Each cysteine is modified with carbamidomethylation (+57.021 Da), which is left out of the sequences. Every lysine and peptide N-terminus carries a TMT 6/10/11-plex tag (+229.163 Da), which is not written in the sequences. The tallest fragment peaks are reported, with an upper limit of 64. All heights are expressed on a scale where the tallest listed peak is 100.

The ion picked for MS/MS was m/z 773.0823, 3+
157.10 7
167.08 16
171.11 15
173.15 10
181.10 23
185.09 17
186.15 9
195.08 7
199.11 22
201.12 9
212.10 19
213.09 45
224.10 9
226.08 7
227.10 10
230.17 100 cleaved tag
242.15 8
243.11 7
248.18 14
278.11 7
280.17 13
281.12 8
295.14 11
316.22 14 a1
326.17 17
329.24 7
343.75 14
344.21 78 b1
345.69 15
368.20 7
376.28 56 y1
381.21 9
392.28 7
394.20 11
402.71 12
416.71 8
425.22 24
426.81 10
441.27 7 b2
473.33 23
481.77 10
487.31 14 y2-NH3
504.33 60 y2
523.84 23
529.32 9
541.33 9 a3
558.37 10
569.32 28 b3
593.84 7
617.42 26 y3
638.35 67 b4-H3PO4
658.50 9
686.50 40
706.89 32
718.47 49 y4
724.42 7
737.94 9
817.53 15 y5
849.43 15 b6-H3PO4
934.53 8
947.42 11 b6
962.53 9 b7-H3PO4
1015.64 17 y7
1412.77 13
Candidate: NPQS(ph)PNLQNPTVTLQK, 99%
Modified residues: phosphorylation on S4
Elemental formula: C92[13C]8H168N25[15N]2O33P
Calculated monoisotopic mass: 2316.2245 Da
Error: +0.3 ppm
Backbone bonds with an ion: 10 of 15
Organism: Homo sapiens
Precursor neutral mass: 2316.225 Da
Residues whose order the peaks leave open: S4-N6, L7-N9, P10-T11

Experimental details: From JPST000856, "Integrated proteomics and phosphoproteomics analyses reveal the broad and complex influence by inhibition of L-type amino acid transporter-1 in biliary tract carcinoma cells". Source species: Homo sapiens. Digestion of the proteins employed trypsin. These spectra were measured on Q Exactive.